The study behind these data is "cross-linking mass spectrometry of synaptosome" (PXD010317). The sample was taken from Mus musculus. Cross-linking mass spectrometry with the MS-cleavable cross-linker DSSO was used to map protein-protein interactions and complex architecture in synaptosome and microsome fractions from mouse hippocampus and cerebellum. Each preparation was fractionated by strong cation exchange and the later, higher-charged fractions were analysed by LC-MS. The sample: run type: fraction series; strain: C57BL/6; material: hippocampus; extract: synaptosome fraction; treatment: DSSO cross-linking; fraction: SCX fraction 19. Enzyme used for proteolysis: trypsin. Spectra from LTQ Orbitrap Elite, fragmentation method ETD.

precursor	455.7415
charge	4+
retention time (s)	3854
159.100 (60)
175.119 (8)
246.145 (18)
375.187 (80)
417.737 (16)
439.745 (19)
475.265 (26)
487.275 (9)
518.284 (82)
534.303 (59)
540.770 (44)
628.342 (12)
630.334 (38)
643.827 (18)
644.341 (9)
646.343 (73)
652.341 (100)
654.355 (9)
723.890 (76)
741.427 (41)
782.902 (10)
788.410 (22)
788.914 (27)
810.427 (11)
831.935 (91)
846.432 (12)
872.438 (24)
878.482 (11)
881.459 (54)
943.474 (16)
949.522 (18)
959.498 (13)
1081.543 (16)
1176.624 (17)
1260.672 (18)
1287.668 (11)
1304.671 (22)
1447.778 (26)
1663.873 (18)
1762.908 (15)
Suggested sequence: LDERPIHAEPQYPVR
P(correct): 0.99
Next best: none in contention
Calculated mass: 1818.9377 Da | Share of listed intensity explained: 77% | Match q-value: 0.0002 | Organism: Mus musculus | Residues whose order the peaks leave open: L1-D2, R4-P5, E9-P10, Y12-V14
Peak identities: 159.10 = z1, 175.12 = y1, 246.15 = c2, 375.19 = c3, 439.75 = c7++, 475.27 = c8++, 518.28 = z4, 534.30 = y4, 540.77 = z9++, 628.34 = c5, 646.34 = z5, 652.34 = c11++, 723.89 = z12++, 741.43 = c6, 788.41 = z13++, 788.91 = z13++ isotope, 831.94 = c14++, 872.44 = z7, 878.48 = c7, 943.47 = z8, 949.52 = c8, 959.50 = y8, 1081.54 = z9+H, 1447.78 = z12+H